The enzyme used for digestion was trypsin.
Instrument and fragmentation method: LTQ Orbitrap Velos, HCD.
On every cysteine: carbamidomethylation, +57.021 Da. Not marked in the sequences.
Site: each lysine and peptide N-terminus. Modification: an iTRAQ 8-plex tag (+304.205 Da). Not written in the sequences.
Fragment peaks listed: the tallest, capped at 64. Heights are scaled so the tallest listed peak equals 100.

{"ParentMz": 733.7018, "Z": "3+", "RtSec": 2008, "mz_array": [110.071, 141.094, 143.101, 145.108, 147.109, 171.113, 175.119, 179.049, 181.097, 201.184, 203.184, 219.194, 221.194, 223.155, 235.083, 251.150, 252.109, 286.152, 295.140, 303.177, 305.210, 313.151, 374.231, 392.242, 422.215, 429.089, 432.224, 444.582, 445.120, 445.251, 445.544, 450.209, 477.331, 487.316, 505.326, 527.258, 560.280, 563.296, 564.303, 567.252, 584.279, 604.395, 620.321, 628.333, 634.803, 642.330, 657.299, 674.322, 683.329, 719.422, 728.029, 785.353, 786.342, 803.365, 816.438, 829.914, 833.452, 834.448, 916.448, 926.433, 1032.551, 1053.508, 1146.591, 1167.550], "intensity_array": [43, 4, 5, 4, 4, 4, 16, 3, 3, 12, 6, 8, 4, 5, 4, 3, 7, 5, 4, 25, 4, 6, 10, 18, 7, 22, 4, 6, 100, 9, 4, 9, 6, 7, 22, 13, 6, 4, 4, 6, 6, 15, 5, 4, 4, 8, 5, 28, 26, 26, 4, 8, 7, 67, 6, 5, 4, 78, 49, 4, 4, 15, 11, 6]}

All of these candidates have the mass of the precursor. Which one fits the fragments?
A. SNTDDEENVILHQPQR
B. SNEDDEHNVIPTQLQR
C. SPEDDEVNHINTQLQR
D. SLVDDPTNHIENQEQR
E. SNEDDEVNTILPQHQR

Option D. b and y ions matched: 3 for A, 3 for B, 3 for C, 21 for D and 3 for E.

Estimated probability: 99%
Identified fragments: 175.119 = y1 | 303.177 = y2 | 432.224 = y3 | 560.280 = y4 | 674.322 = y5 | 803.365 = y6 | 916.448 = y7 | 1053.508 = y8 | 527.258 = y8++ | 1167.550 = y9 | 584.279 = y9++ | 634.803 = y10++ | 683.329 = y11++ | 392.242 = b1 | 505.326 = b2 | 604.395 = b3 | 719.422 = b4 | 834.448 = b5 | 1032.551 = b7 | 1146.591 = b8 | 642.330 = b9++ | 286.152 = y2-NH3 | 657.299 = y5-NH3 | 785.353 = y6-H2O | 786.342 = y6-NH3 | 450.209 = y7-NH3++ | 487.316 = b2-H2O | 816.438 = b5-H2O | 477.331 = a2 | 728.029 = p-NH3+++ | 223.155 = int HI-CO | 251.150 = int HI | 252.109 = int NH | 295.140 = int PTN-H2O | 313.151 = int PTN | 563.296 = int PTNHI | 110.071 = imm H | 305.210 = whole tag